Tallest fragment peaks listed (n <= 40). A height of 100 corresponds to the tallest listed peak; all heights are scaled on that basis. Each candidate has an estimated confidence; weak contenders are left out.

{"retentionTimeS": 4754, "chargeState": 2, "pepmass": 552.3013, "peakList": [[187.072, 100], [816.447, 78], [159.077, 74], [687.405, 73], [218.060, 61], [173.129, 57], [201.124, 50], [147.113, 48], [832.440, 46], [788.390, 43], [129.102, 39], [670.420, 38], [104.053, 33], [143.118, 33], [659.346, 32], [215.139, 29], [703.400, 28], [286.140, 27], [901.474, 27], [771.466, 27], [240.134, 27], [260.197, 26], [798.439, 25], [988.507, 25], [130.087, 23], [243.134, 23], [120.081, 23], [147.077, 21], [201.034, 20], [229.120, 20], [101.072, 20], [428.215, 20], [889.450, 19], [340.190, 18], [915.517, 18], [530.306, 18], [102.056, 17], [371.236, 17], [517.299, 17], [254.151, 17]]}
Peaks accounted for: 147.113 y1, 260.197 y2, 703.400 y6, 832.440 y7, 159.077 b2, 129.102 y1-H2O, 130.087 y1-NH3, 254.151 b3-H2O, 101.072 Imm-Q, 102.056 Imm-E
ID: ASLEQDLSIK
Chance of being right: 99%
Modified residues: none
Calculated mass: 1102.5870 Da
Mass error: +0.9 ppm
Protein match: Tektin (DPMN_034403, A0A9D4M8L3)
Protein positions: 471-480
Neutral mass: 1102.588 Da
Order taken from the database: A1-S2, Q5-S8

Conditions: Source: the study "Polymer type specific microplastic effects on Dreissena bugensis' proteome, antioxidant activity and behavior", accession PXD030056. Sample source (organism): Dreissena rostriformis bugensis. Experimental condition: material: digestive gland. Digestion enzyme: trypsin. Recorded on Q Exactive HF-X.